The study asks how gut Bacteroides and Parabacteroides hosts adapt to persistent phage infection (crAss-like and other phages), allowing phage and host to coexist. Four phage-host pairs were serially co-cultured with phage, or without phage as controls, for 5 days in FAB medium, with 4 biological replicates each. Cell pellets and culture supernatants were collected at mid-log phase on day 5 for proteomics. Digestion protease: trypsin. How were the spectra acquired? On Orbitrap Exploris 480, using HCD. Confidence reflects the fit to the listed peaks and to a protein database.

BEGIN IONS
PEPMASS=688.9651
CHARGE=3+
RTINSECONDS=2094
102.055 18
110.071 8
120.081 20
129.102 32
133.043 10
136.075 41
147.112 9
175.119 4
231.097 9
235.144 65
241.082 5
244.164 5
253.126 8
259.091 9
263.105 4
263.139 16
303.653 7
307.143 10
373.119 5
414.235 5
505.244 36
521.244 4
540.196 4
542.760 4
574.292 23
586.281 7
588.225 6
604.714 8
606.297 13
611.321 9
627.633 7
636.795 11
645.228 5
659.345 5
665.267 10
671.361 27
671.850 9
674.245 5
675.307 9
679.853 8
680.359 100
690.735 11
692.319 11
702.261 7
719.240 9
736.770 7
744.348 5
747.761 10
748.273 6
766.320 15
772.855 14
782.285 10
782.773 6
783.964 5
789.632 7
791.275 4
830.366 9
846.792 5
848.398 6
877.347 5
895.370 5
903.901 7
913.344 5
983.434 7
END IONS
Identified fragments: [(175.119, "y1"), (574.292, "y5"), (542.760, "y10(2+)"), (586.281, "y11(2+)"), (636.795, "y12(2+)"), (744.348, "y14(2+)"), (772.855, "y15(2+)"), (830.366, "y16(2+)"), (903.901, "y17(2+)"), (259.091, "b2"), (895.370, "b17(2+)"), (692.319, "y13-NH3(2+)"), (241.082, "b2-H2O"), (102.055, "a1"), (231.097, "a2"), (110.071, "immonium H"), (120.081, "immonium F")]
Assignment: EEFN(+0.98)GSQTSTGNTHPSNTR
Confidence in the match: 0.99
Mods: deamidation on N4; Matched intensity: 22%; Cleavages seen: 10 of 18; Observed mass: 2063.873 Da